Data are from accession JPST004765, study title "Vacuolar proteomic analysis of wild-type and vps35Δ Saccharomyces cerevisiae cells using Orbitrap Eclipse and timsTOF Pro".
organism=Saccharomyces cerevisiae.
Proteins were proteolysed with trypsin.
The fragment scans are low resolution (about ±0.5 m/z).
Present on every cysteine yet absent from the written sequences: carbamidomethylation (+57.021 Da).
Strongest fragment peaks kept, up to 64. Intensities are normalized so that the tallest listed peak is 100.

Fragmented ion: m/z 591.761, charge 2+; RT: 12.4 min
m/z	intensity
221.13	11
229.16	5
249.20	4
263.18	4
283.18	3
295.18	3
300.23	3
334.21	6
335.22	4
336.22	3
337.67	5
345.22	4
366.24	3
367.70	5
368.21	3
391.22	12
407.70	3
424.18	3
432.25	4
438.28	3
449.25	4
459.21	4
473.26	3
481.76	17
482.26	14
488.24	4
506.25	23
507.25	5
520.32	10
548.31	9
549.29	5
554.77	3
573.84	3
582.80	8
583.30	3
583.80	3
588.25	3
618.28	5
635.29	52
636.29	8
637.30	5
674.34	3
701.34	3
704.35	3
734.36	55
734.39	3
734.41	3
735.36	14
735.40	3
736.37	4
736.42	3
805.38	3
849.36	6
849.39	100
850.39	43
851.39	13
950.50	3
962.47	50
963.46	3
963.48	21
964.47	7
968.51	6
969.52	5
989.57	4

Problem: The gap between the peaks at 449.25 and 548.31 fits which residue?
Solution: gap=99.06; residue=valine (V); residue mass=99.07

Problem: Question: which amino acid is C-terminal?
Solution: Lysine (K).

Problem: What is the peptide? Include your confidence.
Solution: GYLDVEDEDK [almost certain]

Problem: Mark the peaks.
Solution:
* 849.39 = y7
* 734.36 = y6
* 635.29 = y5
* 962.47 = y8
* 850.39 = y7+i
* 506.25 = y4
* 481.76 = y8^2
* 391.22 = y3
* 221.13 = b2
* 520.32 = a5
* 548.31 = b5
* 636.29 = y5+i
* 334.21 = b3
* 367.70 = y6^2
* 507.25 = y4+i
* 618.28 = y5-17
* 449.25 = b4
* 488.24 = y4-18
* 963.46 = y8+i

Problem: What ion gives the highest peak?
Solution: The peak at m/z 849.39 belongs to y7, i.e. the last 7 residues (DVEDEDK), charge 1+.